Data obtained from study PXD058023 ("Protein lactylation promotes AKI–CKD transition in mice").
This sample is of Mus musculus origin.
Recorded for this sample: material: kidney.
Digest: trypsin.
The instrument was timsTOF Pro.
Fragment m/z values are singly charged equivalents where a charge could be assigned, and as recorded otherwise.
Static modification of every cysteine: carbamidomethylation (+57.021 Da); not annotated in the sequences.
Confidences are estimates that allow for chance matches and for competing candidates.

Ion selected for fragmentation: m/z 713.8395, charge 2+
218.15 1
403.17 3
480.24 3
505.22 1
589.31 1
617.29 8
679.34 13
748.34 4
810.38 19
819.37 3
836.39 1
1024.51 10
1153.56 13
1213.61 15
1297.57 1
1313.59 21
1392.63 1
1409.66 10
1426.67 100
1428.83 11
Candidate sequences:
1) LCEK(hib)MAQFDAK	probable
Mods: hydroxyisobutyrylation on K4; Calculated monoisotopic mass: 1425.6632 Da; Error: +0.9 ppm; Share of listed intensity explained: 83%; Backbone bonds with an ion: 8 of 10; Source protein: Elongation factor 1-gamma (Eef1g, Q9D8N0); Stretches of unproven order: F8-D9, A10-K11
Identified fragments: [(1426.67, "p"), (1313.59, "y10"), (810.38, "y7"), (1153.56, "y9"), (679.34, "y6"), (1024.51, "y8"), (617.29, "b4"), (748.34, "b5"), (480.24, "y4"), (819.37, "b6"), (403.17, "b3"), (589.31, "a4"), (218.15, "y2")]